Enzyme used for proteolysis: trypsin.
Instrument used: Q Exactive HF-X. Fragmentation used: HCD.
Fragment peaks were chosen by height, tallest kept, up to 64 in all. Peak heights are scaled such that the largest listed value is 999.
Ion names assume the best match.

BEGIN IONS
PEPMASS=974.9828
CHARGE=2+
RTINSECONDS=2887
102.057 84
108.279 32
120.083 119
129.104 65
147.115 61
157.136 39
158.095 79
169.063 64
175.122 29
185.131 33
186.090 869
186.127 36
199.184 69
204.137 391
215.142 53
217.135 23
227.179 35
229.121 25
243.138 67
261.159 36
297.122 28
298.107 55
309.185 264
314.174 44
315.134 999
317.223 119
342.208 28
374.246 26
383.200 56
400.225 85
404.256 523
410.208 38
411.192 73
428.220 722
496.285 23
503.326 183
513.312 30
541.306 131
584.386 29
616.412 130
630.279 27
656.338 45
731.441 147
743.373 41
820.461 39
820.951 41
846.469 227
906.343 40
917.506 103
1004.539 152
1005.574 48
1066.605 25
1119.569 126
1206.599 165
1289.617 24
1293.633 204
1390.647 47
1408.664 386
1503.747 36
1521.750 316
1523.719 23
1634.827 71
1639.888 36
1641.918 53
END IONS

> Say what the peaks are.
{"y1 +K": 147.115, "y2 +G": 204.137, "y3 +I": 317.223, "y4 +S": 404.256, "y5 +V": 503.326, "y6 +I": 616.412, "y7 +D": 731.441, "y8 +N(+0.98)": 846.469, "y9 +A": 917.506, "y10 +S": 1004.539, "y11 +D": 1119.569, "y12 +S": 1206.599, "y13 +S": 1293.633, "y14 +D": 1408.664, "y15 +I": 1521.750, "y16 +I": 1634.827, "b2 +NA": 186.090, "b3 +E": 315.134, "b4 +I": 428.220, "b5 +I": 541.306, "b6 +D": 656.338, "b7 +S": 743.373, "y1-H2O": 129.104, "y2-H2O": 186.127, "y14-H2O": 1390.647, "y15-H2O": 1503.747, "b2-NH3": 169.063, "b3-H2O": 297.122, "b3-NH3": 298.107, "b4-H2O": 410.208, "b4-NH3": 411.192, "a2": 158.095, "a4": 400.225, "a5": 513.312, "internal II-CO": 199.184, "internal EI-CO": 215.142, "internal II": 227.179, "internal ID": 229.121, "internal EI": 243.138, "internal AEI": 314.174, "internal IID": 342.208, "imm. E": 102.057}

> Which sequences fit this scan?
NAEIIDSSDSAN(+0.98)DIVSIGK (secure, 99%)

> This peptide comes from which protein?
Transcription elongation factor GreA (greA, A0A1D2L036, Brochothrix thermosphacta), residues 87 to 105.

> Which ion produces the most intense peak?
It is b3 at m/z 315.134: the first 3 residues (NAE), charge 1+.

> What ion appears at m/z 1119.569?
That peak, m/z 1119.569, is y11: the last 11 residues (DSANDIVSIGK), charge 1+.

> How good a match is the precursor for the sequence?
The m/z calculates to 974.9709, so the error is +12.2 ppm.